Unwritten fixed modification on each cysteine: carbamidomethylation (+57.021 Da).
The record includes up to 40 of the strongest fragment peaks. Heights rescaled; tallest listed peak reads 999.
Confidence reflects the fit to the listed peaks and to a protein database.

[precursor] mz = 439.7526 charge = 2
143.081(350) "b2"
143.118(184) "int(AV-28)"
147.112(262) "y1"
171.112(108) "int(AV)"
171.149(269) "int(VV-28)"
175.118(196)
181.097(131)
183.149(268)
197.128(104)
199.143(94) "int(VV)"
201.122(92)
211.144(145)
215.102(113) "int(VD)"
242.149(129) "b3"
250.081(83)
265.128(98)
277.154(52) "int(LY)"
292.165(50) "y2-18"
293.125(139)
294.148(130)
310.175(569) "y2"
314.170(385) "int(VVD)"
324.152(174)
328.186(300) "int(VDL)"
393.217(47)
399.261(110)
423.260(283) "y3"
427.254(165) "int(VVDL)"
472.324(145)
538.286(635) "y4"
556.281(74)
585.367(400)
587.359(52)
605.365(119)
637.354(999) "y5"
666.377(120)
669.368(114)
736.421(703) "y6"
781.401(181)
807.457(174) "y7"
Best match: AAVVDLYK
How sure: near certain, 99%
PTMs: none
Formula: C41H67N9O12
Monoisotopic mass: 877.4909 Da
Mass error: -0.3 ppm
Matched intensity: 67%
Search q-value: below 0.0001
Protein match: Putative soluble lytic transglycosylase (mltE, Q6MNV6)
Location: 32-39
Protein's organism: Bdellovibrio bacteriovorus
Neutral mass: 877.491 Da
Residues whose order the peaks leave open: none

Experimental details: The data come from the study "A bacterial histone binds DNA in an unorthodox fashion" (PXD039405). Sample conditions: organism: Bdellovibrio bacteriovorus; material: cells; extract: whole cell extract; method: Q Exactive, HCD, 120 min gradient. The protease used was trypsin. Fragmented using HCD.